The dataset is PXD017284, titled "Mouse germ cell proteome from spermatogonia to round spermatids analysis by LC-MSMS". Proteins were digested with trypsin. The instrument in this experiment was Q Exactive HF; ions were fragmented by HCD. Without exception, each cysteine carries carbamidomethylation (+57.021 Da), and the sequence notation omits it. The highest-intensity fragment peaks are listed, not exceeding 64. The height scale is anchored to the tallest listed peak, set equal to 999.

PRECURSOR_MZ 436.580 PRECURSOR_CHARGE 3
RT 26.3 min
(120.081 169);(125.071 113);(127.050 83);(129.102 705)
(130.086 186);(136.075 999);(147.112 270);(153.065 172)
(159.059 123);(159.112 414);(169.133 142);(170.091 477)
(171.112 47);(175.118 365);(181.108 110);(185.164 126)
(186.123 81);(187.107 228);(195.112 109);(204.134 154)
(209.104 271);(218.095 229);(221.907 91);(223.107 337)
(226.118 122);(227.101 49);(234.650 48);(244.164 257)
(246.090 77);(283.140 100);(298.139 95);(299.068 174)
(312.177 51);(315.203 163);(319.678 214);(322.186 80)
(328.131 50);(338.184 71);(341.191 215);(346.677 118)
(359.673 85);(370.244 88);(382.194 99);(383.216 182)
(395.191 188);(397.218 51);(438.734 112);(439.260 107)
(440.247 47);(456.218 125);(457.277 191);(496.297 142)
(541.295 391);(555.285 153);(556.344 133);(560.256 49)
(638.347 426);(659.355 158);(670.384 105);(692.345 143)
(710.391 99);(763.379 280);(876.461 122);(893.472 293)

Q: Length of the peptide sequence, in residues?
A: Length: 12 residues.

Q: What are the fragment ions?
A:
147.112 → y1
244.164 → y2
315.203 → y3
541.295 → y5
638.347 → y6
319.678 → y6++
370.244 → b3
457.277 → b4
556.344 → b5
670.384 → b6
129.102 → y1-H2O
130.086 → y1-NH3
439.260 → b4-H2O
440.247 → b4-NH3
298.139 → PEA internal
395.191 → PPEA internal

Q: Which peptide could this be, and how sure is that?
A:
1) KLQSVNPPEAPK (confident, 99%)

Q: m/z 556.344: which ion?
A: At m/z 556.344: b5, corresponding to the first 5 residues (KLQSV), charge 1+.

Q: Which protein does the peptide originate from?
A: G-patch domain and KOW motifs-containing protein (Gpkow, Q56A08), residues 54 to 65.